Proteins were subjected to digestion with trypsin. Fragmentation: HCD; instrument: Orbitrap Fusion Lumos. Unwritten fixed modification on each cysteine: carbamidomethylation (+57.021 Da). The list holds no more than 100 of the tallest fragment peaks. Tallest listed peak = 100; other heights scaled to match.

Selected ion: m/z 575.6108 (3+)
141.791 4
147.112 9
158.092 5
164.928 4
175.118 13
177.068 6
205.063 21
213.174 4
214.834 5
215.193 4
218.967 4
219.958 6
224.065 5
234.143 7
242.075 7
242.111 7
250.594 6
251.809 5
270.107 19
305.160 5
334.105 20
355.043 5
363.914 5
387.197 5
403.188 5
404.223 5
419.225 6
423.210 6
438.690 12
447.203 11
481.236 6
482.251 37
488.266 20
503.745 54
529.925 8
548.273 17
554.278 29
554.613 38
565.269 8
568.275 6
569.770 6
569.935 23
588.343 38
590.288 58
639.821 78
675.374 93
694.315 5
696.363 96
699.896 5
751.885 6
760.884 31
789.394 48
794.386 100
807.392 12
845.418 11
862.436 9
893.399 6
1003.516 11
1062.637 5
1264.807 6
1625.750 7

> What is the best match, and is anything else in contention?
M[Oxidation]GEIVTDRLEENFR, probability 0.99

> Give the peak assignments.
175.118 = y1 +R, 565.269 = y4 +ENF, 694.315 = y5 +E, 807.392 = y6 +L, 482.251 = y7 2+ +R, 590.288 = y9 2+ +TD, 639.821 = y10 2+ +V, 696.363 = y11 2+ +I, 760.884 = y12 2+ +E, 789.394 = y13 2+ +G, 205.063 = b2 +M[Oxidation]G, 334.105 = b3 +E, 158.092 = y1-NH3, 305.160 = y2-NH3, 751.885 = y12-H2O 2+, 270.107 = b3-CH4SO, 177.068 = a2, 554.278 = prec-CH4SO 3+, 569.935 = prec-NH3 3+, 554.613 = prec-CH4SO 3+ iso1